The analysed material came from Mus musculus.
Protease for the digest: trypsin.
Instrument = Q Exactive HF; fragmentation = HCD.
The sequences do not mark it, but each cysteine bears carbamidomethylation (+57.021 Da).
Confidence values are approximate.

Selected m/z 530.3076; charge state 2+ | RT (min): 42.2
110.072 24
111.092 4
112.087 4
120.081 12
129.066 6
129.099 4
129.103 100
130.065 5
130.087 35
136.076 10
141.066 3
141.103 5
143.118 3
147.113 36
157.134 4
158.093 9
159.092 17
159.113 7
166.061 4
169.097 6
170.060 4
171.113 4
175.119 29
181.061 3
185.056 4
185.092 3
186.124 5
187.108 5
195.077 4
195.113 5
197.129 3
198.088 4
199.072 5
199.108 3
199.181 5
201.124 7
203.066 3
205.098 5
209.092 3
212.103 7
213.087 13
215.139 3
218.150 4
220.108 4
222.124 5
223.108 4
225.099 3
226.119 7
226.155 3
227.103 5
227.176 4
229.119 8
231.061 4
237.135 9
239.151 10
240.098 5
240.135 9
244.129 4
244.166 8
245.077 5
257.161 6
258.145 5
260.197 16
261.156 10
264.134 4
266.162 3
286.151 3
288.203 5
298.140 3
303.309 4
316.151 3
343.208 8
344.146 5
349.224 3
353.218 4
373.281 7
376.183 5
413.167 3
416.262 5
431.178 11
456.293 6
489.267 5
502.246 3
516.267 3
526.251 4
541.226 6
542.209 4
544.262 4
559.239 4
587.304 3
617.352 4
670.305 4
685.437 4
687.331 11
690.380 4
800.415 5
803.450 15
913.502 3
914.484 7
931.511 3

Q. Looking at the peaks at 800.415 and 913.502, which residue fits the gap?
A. The gap amounts to 113.087; the matching residue is leucine or isoleucine (L/I) at residue mass 113.084.

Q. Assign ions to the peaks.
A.
y_1-H2O: 129.103
y_1-NH3: 130.087
y_1: 147.113
b_2-H2O: 239.151
b_2-NH3: 240.135
b_2: 257.161
y_2: 260.197
SVE-H2O internal: 298.140
SVE internal: 316.151
VED internal: 344.146
y_3: 373.281
SVED internal: 431.178
y_5: 617.352
b_6-NH3: 670.305
b_6: 687.331
b_7: 800.415
y_7: 803.450
b_8: 913.502
y_8-NH3: 914.484
y_8: 931.511

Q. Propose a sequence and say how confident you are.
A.
- KQSVEDILK [secure, 99%]

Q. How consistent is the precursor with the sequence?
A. Using the theoretical m/z of 530.3059, one obtains an error of +3.3 ppm.

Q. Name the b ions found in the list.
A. b2, b6, b7 and b8.

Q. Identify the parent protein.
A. Phosphoglucomutase-1 (Pgm1, Q9D0F9), residues 406 to 414.